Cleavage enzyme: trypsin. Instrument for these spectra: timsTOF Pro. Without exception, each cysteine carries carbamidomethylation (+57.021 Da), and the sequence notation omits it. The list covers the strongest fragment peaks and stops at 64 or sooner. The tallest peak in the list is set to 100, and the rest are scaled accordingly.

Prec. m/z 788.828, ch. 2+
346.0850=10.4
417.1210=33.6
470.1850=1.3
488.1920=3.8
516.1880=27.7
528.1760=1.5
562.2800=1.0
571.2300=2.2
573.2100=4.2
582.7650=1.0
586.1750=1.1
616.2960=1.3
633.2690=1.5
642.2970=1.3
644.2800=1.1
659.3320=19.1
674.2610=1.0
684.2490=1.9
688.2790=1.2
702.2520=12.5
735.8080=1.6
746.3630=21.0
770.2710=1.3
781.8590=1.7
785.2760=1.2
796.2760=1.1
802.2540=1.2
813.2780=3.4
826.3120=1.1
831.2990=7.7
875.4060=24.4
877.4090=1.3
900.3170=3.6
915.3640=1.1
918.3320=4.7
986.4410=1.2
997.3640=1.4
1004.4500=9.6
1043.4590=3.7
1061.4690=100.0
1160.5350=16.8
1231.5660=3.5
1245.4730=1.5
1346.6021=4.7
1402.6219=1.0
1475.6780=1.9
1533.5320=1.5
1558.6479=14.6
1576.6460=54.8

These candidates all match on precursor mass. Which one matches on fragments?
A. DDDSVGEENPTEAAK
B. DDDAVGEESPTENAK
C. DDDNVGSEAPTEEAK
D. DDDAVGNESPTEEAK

Choice B, DDDAVGEESPTENAK.

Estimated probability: 0.99
Labelled peaks: y_5 562.2800, y_6 659.3320, y_7 746.3630, y_8 875.4060, y_9 1004.4500, y_10 1061.4690, y_11 1160.5350, y_12 1231.5660, y_12^2 616.2960, y_13 1346.6021, b_3 346.0850, b_4 417.1210, b_5 516.1880, b_6 573.2100, b_7 702.2520, b_8 831.2990, b_9 918.3320, b_12 1245.4730, y_6-17 642.2970, y_9-18 986.4410, y_10-18 1043.4590, b_7-18 684.2490, b_8-18 813.2780, b_9-18 900.3170, b_10-18 997.3640, a_7 674.2610, parent 1576.6460